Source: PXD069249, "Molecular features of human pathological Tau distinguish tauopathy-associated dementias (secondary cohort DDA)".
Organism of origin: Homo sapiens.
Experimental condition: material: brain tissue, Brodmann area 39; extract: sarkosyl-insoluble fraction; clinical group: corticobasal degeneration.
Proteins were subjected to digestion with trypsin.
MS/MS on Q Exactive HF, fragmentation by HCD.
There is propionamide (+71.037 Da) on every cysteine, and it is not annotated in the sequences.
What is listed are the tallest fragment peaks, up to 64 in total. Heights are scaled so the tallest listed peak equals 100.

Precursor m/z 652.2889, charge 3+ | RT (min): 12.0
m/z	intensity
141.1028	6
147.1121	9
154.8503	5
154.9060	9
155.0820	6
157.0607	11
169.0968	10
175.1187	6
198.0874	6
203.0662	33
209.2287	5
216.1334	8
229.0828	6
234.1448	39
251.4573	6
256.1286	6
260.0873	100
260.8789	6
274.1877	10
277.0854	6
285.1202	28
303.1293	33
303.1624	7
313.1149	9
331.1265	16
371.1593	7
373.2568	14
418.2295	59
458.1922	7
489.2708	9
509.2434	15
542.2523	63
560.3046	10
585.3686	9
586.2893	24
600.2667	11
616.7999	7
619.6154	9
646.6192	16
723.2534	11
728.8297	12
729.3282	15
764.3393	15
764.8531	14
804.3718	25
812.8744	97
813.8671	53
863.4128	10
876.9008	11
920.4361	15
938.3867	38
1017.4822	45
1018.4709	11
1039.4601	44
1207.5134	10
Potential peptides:
#1 SDGAPASDSKPGSSEAAPSSK, carrying a sodium ion in place of a proton (+21.982 Da) at an undetermined site | very likely
Species: Homo sapiens
Precursor neutral mass: 1953.845 Da
Identified fragments: internal-AP-CO at 141.1028; y1 at 147.1121; internal-PG at 155.0820; internal-AP at 169.0968; b2 at 203.0662; y2-H2O at 216.1334; y2 at 234.1448; internal-PAS at 256.1286; b3 at 260.0873; a4 at 303.1293; y3-H2O at 303.1624; b4-H2O at 313.1149; b4 at 331.1265; y4 at 418.2295; y5 at 489.2708; y11++ at 509.2434; y6 at 560.3046; y13++ at 616.7999; precursor-NH3+++ at 646.6192; b8 at 723.2534; y15++ at 728.8297; y15++ 13C at 729.3282; y16++ at 764.3393; y17-NH3++ at 804.3718; y17++ at 812.8744; y9 at 863.4128; y19++ at 876.9008; y10 at 920.4361; b10 at 938.3867; y11 at 1017.4822